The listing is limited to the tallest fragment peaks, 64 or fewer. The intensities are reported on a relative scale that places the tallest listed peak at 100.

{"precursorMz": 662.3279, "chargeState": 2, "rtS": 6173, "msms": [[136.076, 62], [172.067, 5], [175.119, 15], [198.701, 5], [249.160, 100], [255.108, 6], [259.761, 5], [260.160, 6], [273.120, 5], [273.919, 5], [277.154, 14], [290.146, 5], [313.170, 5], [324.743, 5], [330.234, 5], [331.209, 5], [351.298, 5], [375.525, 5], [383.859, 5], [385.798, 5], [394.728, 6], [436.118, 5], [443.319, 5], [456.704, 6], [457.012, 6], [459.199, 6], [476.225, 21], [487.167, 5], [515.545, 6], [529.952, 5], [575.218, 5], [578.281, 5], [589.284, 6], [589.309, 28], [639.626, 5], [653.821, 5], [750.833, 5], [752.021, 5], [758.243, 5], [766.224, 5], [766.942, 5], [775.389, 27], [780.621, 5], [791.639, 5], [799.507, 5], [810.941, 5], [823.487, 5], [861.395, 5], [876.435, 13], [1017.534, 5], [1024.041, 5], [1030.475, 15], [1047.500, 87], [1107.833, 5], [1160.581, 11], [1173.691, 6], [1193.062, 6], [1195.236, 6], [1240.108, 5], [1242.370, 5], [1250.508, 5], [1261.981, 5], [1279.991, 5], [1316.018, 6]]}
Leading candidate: YLGNTWLWDR
ID confidence: 99%
Chemical formula: C63H86N16O16
Precursor mass error: +0.4 ppm
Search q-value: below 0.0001
Order not shown by the fragments: G3-N4
Interpreted peaks: 136.076 is imm Y; 175.119 is y1; 249.160 is a2; 273.120 is y2-NH3; 277.154 is b2; 290.146 is y2; 459.199 is y3-NH3; 476.225 is y3; 589.309 is y4; 775.389 is y5; 876.435 is y6; 1030.475 is y8-NH3; 1047.500 is y8; 1160.581 is y9

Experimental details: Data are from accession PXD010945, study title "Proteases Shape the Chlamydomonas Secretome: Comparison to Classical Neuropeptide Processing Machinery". The sample was prepared from Chlamydomonas reinhardtii. The sample: material: soluble secretome of mating gametes; extract: SDS-PAGE gel slice, tryptic digest. Cleavage enzyme: trypsin. Data were collected on Orbitrap Fusion.